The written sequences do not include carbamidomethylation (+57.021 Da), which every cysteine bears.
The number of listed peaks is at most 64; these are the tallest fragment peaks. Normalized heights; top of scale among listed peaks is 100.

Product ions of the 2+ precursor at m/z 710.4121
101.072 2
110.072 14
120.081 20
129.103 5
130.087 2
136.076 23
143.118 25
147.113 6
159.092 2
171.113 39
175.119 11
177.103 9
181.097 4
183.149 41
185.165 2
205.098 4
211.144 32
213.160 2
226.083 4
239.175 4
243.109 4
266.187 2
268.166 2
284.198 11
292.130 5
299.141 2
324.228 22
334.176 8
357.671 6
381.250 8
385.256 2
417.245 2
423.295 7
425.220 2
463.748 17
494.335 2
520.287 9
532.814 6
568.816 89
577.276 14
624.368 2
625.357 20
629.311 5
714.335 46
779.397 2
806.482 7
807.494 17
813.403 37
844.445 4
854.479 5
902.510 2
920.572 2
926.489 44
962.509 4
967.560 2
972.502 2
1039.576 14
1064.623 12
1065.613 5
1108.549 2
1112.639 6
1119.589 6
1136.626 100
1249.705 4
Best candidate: GILPILVHCLER
ID confidence: firm, 99%
Mods: only the fixed ones; Formula: C64H110N18O16S; Calculated monoisotopic mass: 1418.8068 Da; Organism: Homo sapiens
Peak identities: y9 at 1136.63 | y9++ at 568.82 | y5 at 714.34 | y7 at 926.49 | internal LP-CO at 183.15 | b2 at 171.11 | y6 at 813.40 | internal LP at 211.14 | a2 at 143.12 | internal ILP at 324.23 | y10++ at 625.36 | y7++ at 463.75 | y8 at 1039.58 | y4 at 577.28 | H immonium at 110.07 | b3 at 284.20 | y1 at 175.12 | y8++ at 520.29 | b4 at 381.25 | internal PILV at 423.30 | y9-NH3 at 1119.59 | y10 at 1249.71 | b5 at 494.34 | internal LV at 213.16 | internal LV-CO at 185.17 | y3 at 417.25 | b3-H2O at 266.19

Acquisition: The sample was sourced from Homo sapiens. Sample conditions: run type: fraction series; strain: Hep3B; material: cells; health: hepatocellular carcinoma; method: Q Exactive, data-dependent LC-MS/MS; fraction: fraction 18. Fragmentation mode: HCD.